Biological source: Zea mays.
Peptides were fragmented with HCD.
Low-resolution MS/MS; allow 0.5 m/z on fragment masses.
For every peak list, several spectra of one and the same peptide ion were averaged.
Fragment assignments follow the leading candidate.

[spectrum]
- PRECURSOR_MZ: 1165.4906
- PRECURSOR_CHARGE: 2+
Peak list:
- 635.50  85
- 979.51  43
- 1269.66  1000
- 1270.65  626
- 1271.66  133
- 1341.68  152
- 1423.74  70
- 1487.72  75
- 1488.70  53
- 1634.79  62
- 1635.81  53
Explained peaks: 1269.66 (y(11)) | 635.50 (y(11)^2+) | 1487.72 (y(13)) | 1634.79 (y(14)) | 1270.65 (y(11) M+1) | 1488.70 (y(13) M+1) | 1635.81 (y(14) M+1)
Candidates:
1. SAM(+15.99)GGFEFM(+15.99)APPTSDYYDGVR - 60%